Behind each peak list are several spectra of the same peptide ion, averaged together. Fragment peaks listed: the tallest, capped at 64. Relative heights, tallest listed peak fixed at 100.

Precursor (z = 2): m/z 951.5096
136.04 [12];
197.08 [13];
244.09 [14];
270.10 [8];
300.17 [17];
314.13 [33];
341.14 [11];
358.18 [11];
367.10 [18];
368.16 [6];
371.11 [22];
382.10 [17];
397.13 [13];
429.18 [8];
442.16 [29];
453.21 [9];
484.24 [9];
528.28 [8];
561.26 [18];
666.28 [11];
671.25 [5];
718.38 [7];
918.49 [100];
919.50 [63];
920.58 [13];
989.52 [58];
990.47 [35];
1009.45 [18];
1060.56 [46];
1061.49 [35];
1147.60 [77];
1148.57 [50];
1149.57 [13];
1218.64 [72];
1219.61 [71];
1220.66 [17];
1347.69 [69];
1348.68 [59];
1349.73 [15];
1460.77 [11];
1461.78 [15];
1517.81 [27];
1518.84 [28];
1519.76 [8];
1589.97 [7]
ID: ELAAGLEASAAPFLWSLR
How sure: 99%
Formula: C88H136N22O25
Calculated monoisotopic mass: 1901.0047 Da
Backbone bonds with an ion: 10 of 17
Stretches of unproven order: E1-A3, P12-L14, W15-R18
Peak assignments: y7 918.49, y10 1147.60, y11 1218.64, y12 1347.69, y7 M+1 919.50, y12 M+1 1348.68, y8 989.52, y10 M+1 1148.57, y9 1060.56, y8 M+1 990.47, y9 M+1 1061.49, b3 314.13, b5 442.16, y14 M+1 1518.84, y14 1517.81, y4 561.26, b4-H2O 367.10, b7-H2O 666.28, y13 1460.77, y3-NH3 358.18, y2-H2O 270.10

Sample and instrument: Taxonomy: Zea mays. Ion dissociation was performed by HCD. Expect fragment mass errors of up to 0.5 m/z.